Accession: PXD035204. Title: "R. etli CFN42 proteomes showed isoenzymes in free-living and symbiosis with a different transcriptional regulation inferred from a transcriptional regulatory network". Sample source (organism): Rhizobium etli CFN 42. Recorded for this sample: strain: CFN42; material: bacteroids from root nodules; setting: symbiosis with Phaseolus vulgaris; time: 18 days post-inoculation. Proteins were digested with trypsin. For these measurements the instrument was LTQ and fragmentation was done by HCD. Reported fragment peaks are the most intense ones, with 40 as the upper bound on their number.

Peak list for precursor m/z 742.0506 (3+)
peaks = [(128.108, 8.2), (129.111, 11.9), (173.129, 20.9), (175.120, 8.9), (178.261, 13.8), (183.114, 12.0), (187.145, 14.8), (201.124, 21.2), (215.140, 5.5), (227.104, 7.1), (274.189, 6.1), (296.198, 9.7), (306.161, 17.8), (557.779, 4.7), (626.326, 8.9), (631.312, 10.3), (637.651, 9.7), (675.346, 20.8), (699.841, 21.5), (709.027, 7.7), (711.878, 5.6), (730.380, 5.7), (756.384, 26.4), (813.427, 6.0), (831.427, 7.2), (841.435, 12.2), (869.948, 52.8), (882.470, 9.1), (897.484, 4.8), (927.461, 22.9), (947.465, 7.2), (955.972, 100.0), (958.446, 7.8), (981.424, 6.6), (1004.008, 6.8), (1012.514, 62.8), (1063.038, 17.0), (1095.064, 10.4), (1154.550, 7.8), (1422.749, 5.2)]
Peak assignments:
y1 +R 175.120
y2 +M 306.161
y9 958.446
y10 2+ +R 557.779
y11 2+ +F 631.312
y12 2+ +H 699.841
y13 2+ +I 756.384
y15 2+ +GI 841.435
y16 2+ +G 869.948
y17 2+ +D 927.461
y18 2+ +G 955.972
y18 3+ 637.651
y19 2+ +L 1012.514
y19 3+ 675.346
y20 2+ +T 1063.038
y20 3+ 709.027
b2 +VT 201.124
y18-NH3 2+ 947.465
y19-NH3 2+ 1004.008
b2-H2O 183.114
b3-H2O 296.198
a2 173.129
internal TL-CO 187.145
internal TL 215.140
internal PE 227.104
Match: VTLGDGGIIHFRPSGNAPEMR - confident
PTMs: none
Chemical formula: C96H154N30O29S
Precursor mass error: +3.6 ppm
Matched intensity: 81%
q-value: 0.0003
Measured neutral mass: 2223.130 Da
Order taken from the database: G7-I8, P13-E19